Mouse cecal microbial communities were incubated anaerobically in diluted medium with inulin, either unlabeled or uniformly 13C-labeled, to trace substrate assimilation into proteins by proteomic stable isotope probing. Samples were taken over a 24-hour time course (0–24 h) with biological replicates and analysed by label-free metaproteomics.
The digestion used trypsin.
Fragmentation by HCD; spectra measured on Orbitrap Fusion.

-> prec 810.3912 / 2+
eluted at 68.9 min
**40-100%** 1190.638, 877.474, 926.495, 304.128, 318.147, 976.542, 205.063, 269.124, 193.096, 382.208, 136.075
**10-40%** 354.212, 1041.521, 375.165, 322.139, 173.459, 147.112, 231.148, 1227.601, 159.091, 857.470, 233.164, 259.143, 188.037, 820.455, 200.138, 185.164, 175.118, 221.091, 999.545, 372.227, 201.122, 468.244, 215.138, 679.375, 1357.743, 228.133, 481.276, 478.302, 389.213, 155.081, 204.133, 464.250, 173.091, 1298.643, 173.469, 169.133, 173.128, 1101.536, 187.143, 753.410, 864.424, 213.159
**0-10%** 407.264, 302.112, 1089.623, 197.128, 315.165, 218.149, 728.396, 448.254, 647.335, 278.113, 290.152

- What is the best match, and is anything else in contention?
  GYTAWDPTSYAFIK
Conf.: 99%

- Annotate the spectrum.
  136.075: immonium Y, 147.112: y1, 159.091: immonium W, 193.096: a2, 221.091: b2, 304.128: b3-H2O, 322.139: b3, 375.165: b4-H2O, 407.264: y3, 478.302: y4, 728.396: y6, 926.495: y8, 1041.521: y9, 1227.601: y10, 1298.643: y11

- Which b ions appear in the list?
  b2 and b3.

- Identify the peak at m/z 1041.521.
  Ion: y9. m/z: 1041.521. Corresponds to the last 9 residues (DPTSYAFIK), charge 1+.

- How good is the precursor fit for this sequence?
  The calculated m/z comes out at 810.3907, for an error of +0.7 ppm.

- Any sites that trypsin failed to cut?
  No, none.